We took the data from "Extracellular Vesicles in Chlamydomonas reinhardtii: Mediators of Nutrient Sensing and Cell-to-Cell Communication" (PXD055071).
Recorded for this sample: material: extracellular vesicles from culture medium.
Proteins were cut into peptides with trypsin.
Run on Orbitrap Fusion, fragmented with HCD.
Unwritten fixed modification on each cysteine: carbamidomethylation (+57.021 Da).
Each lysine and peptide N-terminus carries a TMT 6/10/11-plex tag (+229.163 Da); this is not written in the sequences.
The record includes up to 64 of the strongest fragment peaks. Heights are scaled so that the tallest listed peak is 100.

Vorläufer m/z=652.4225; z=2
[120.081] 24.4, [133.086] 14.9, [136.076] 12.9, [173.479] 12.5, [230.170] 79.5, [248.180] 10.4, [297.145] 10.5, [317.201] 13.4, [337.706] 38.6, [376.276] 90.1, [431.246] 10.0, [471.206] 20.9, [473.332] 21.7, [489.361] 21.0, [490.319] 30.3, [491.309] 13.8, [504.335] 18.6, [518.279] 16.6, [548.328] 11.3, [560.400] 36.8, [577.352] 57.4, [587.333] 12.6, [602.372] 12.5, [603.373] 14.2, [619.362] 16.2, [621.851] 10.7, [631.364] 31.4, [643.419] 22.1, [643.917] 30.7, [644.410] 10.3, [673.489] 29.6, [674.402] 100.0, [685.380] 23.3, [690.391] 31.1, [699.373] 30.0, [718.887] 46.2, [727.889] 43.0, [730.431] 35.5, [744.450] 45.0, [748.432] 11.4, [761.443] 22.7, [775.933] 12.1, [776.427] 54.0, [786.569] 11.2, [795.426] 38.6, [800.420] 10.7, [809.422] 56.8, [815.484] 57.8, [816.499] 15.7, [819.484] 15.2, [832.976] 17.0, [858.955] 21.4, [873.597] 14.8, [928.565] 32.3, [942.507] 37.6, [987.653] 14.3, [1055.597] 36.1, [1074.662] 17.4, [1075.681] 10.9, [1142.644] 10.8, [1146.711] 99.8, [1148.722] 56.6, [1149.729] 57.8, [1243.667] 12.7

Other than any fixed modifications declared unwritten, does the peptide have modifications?
No.

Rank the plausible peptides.
SNSLLAIK
Confidence: 0.99

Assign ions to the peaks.
- y1 +K, 376.28
- y2 +I, 489.36
- y3 +A, 560.40
- y4 +L, 673.49
- y5 +L, 786.57
- y6 +S, 873.60
- y7 +N, 987.65
- b1 +S, 317.20
- b2 +N, 431.25
- b3 +S, 518.28
- b4 +L, 631.36
- b5 +L, 744.45
- b6 +A, 815.48
- b7 +I, 928.57
- a4, 603.37
- p-H2O++, 643.42
- p-NH3++, 643.92
- tag ion, 230.17

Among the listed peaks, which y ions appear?
y1, y2, y3, y4, y5, y6 and y7.

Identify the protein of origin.
Uncharacterized protein (CHLRE_17g744147v5, A0A2K3CS00), residues 2104 to 2111.

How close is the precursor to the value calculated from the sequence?
A theoretical m/z of 652.4211 puts the error at +2.1 ppm.

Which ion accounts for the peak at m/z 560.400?
The signal at m/z 560.400 is annotated y3: the last 3 residues (AIK), charge 1+.